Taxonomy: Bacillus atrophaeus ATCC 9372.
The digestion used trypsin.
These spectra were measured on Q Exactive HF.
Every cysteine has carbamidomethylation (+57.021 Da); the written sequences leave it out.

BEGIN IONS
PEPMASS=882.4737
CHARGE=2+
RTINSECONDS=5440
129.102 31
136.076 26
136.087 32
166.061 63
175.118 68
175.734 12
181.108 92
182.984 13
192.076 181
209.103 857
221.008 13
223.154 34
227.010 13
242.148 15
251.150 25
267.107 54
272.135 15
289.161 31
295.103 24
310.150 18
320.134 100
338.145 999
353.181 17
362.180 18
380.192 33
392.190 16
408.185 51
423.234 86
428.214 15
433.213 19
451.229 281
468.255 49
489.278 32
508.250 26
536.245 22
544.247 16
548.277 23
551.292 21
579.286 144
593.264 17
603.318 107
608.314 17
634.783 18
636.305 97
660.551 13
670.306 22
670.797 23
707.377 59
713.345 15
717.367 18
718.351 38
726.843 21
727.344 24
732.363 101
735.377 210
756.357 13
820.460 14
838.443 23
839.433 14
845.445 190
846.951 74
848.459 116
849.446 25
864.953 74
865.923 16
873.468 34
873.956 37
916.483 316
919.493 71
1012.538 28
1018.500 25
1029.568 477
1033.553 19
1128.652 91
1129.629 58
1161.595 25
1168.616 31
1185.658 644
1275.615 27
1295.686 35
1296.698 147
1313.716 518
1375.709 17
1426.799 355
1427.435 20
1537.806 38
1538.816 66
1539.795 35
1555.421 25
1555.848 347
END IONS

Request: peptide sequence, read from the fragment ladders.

The precursor ion at m/z 882.4737 carries charge 2+, so its neutral mass is 1762.933 Da.

Reading from the C-terminal end, the y series starts at water plus a proton (19.018):
y1 175.118: +156.100 = R
y2 289.161: +114.043 = N
y4 489.278: +200.117 = possibly L/I + S, or T + V
y5 603.318: +114.040 = N
y6 732.363: +129.045 = E
y7 845.445: +113.082 = L/I
y8 916.483: +71.038 = A
y9 1029.568: +113.085 = L/I
y 1185.658: +156.090 = possibly R, or G + V
y 1313.716: +128.058 = Q
y 1426.799: +113.083 = L/I
y 1555.848: +129.049 = E
From the last y ion to the whole peptide (MH+): 208.09 = possibly A + H

We read the b series from the N-terminus, starting from a proton (1.007):
b2 209.103: +208.096 = possibly A + H
b3 338.145: +129.042 = E
b4 451.229: +113.084 = L/I
b5 579.286: +128.057 = Q
b6 636.305: +57.019 = G
b7 735.377: +99.072 = V
b8 848.459: +113.082 = L/I
b9 919.493: +71.034 = A

The steps fix <gap 208.096>ELQGVLALEN<gap 200.117>NR, where a mass stands for residues that they leave open. Each L may be isoleucine.

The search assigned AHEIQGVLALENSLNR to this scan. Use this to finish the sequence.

AH accounts for the 208.096 gap (calc. 208.096).
SL accounts for the 200.117 gap (calc. 200.116).
Its calculated mass is 1762.933 Da, and the precursor gives 1762.933.

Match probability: 0.99
Peak identities: b(3)+ at 338.15, b(2)+ at 209.10, y(11)+ at 1185.66, y(12)+ at 1313.72, y(9)+ at 1029.57, y(13)+ at 1426.80, y(14)+ at 1555.85, y(8)+ at 916.48, b(4)+ at 451.23, b(7)+ at 735.38, y(7)+ at 845.45, y(12)-NH3+ at 1296.70, b(5)+ at 579.29, b(8)+ at 848.46, y(5)+ at 603.32, y(6)+ at 732.36, b(3)-H2O+ at 320.13, b(6)+ at 636.31, a(2)+ at 181.11, a(4)+ at 423.23, y(15)++ at 846.95, b(9)+ at 919.49, y(1)+ at 175.12, y(14)-NH3+ at 1538.82, a(7)+ at 707.38, HE internal at 267.11, b(7)-NH3+ at 718.35, p-NH3++ at 873.96, p-H2O++ at 873.47, HEI internal at 380.19, y(4)+ at 489.28, y(2)+ at 289.16, y(9)-NH3+ at 1012.54, HEIQ internal at 508.25, y(15)-NH3++ at 838.44, a(5)+ at 551.29, b(4)-H2O+ at 433.21, HEI-H2O internal at 362.18, b(7)-H2O+ at 717.37, a(3)+ at 310.15, a(6)+ at 608.31, EIQG internal at 428.21, y(2)-NH3+ at 272.14, IQ internal at 242.15, a(8)+ at 820.46